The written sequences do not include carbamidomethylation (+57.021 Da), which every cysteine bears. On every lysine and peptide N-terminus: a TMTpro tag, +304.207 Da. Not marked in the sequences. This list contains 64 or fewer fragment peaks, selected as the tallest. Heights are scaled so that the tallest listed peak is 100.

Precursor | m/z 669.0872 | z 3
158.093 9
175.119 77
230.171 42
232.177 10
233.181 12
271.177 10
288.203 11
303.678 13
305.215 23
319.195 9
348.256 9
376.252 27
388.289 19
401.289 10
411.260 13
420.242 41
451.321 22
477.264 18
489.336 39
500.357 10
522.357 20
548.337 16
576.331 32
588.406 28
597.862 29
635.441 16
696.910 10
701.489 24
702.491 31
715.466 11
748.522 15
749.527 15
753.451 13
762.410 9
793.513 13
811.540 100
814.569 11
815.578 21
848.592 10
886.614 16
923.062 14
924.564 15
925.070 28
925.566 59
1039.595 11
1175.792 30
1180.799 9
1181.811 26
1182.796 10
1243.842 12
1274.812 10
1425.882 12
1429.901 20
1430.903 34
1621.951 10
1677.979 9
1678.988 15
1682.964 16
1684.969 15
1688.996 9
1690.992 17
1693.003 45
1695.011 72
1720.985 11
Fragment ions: 158.093 is y1-NH3; 175.119 is y1; 271.177 is y2-NH3; 288.203 is y2; 305.215 is tag ion; 401.289 is y3; 411.260 is PTLV internal; 420.242 is b1; 477.264 is b2; 500.357 is y4; 548.337 is a3; 576.331 is b3; 597.862 is b5(2+); 696.910 is b7(2+); 715.466 is y9(2+); 753.451 is b8(2+); 762.410 is b4; 793.513 is y11(2+); 811.540 is y7; 1243.842 is y8
Match: DGVWKPTLVILR [high, 99%]
PTMs: only the fixed ones
Molecular formula: C82[13C]14H159N19[15N]4O22
Calculated monoisotopic mass: 2004.2381 Da
Precursor mass error: +0.8 ppm
Bond coverage: 10 of 11
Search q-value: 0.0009
Measured neutral mass: 2004.240 Da

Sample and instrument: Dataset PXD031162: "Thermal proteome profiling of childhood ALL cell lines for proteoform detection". Source organism: Homo sapiens. Proteins were proteolysed with trypsin. Which instrument and fragmentation? Q Exactive HF and HCD.